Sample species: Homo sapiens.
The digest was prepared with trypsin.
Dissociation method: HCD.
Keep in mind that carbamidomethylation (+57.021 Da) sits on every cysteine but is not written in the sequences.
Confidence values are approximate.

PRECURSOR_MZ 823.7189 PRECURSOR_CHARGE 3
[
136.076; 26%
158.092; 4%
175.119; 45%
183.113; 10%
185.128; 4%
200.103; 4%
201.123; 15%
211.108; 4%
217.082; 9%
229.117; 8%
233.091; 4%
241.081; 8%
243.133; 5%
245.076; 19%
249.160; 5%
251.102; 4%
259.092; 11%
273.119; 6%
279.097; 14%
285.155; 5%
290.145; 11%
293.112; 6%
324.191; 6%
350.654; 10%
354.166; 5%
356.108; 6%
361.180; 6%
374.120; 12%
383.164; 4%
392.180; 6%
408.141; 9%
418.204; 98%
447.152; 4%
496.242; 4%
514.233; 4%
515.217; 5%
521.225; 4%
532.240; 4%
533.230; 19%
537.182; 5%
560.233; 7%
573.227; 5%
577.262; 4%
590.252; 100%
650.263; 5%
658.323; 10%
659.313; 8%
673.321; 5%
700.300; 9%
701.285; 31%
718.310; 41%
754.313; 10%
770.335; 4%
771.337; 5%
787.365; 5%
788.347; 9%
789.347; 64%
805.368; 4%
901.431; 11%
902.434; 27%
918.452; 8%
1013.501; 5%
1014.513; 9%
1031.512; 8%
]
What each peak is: 175.119 -> y1 | 290.145 -> y2 | 361.180 -> y3 | 418.204 -> y4 | 533.230 -> y5 | 590.252 -> y6 | 718.310 -> y7 | 789.347 -> y8 | 902.434 -> y9 | 229.117 -> b2 | 805.368 -> b7 | 918.452 -> b8 | 158.092 -> y1-NH3 | 273.119 -> y2-NH3 | 515.217 -> y5-H2O | 573.227 -> y6-NH3 | 700.300 -> y7-H2O | 701.285 -> y7-NH3 | 350.654 -> y7-H2O^2 | 771.337 -> y8-H2O | 211.108 -> b2-H2O | 324.191 -> b3-H2O | 496.242 -> b5-NH3 | 658.323 -> b6-H2O | 787.365 -> b7-H2O | 788.347 -> b7-NH3 | 901.431 -> b8-NH3 | 1014.513 -> b9-NH3 | 201.123 -> a2 | 185.128 -> int LA | 200.103 -> int AQ | 217.082 -> int DE-CO | 241.081 -> int EE-H2O | 243.133 -> int EI | 245.076 -> int DE | 251.102 -> int YD-CO | 259.092 -> int EE | 279.097 -> int YD | 285.155 -> int LGN | 293.112 -> int YE | 356.108 -> int DEE-H2O | 374.120 -> int DEE | 392.180 -> int LYD | 408.141 -> int YDE | 521.225 -> int LYDE | 537.182 -> int YDEE | 136.076 -> imm(Y)
Possible sequences:
1) EVLGNYEILYDEELAQGDGADR (99%)
Modified residues: none
Calculated mass: 2468.1343 Da
Mass error: +0.2 ppm
Explained intensity: 88%
Backbone bonds with an ion: 12 of 21
Species: Homo sapiens
Observed mass: 2468.135 Da